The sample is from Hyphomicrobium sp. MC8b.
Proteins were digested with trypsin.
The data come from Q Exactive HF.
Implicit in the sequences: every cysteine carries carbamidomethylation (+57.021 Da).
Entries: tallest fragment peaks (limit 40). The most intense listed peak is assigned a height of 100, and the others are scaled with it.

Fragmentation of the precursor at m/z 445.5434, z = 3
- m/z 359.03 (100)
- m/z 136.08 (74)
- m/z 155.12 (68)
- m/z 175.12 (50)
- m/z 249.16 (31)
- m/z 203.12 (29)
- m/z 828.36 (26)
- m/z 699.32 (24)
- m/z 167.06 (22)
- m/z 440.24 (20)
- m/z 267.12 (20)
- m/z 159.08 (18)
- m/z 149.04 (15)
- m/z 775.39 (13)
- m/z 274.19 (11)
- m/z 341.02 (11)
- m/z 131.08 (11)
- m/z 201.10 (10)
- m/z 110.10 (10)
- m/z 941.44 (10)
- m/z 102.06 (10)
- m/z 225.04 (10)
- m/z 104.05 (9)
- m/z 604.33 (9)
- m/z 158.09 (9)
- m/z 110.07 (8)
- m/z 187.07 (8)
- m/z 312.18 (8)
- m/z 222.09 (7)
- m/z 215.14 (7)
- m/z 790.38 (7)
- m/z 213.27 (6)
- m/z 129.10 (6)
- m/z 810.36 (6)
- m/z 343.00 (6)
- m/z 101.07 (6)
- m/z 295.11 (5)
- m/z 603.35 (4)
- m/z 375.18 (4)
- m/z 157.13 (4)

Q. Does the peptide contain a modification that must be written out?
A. No modification to report.

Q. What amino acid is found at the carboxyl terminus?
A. Arginine (R).

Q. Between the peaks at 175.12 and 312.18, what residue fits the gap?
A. The two peaks differ by 137.06; this matches histidine (H), residue mass 137.06.

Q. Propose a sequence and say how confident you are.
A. VMYLEGSDQHR - 99%

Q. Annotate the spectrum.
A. 175.12: y1; 312.18: y2; 440.24: y3; 699.32: y6; 828.36: y7; 941.44: y8; 158.09: y1-NH3; 810.36: y7-H2O; 203.12: a2; 101.07: Q immonium; 102.06: E immonium; 104.05: M immonium; 110.07: H immonium; 136.08: Y immonium

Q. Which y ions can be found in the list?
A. y1, y2, y3, y6, y7 and y8.

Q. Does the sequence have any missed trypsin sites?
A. None were missed.

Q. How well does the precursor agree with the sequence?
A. Calculated m/z: 445.5434; error: -0.1 ppm.

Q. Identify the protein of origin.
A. Isoleucine--tRNA ligase (ileS, A0A1I7NLR8, Hyphomicrobium facile), residues 671 to 681; it is shared, with other genes numbering 1.